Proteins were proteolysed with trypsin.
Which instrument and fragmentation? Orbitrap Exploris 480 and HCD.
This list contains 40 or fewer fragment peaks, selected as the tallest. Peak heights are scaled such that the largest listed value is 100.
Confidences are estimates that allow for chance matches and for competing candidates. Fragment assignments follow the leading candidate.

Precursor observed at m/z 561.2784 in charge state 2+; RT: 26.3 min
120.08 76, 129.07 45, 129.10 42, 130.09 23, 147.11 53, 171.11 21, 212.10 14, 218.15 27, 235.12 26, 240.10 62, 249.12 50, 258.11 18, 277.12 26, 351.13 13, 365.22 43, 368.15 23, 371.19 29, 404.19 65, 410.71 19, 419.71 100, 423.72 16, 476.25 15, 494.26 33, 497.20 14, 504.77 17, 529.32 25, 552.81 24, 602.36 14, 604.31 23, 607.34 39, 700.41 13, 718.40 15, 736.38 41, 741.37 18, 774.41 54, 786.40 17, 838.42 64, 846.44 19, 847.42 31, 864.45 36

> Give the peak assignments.
Imm-F (120.08) | y(1)-H2O (129.10) | y(1)-NH3 (130.09) | y(1) (147.11) | y(2) (218.15) | b(2)-H2O (240.10) | EF-CO internal (249.12) | EF internal (277.12) | y(3) (365.22) | b(3)-H2O (368.15) | y(7)-H2O 2+ (423.72) | y(4)-H2O (476.25) | y(4) (494.26) | b(4)-H2O (497.20) | y(5) (607.34) | y(6) (736.38) | y(7)-NH3 (847.42) | y(7) (864.45)

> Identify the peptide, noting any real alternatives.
{"EQQELEFAK": "99%"}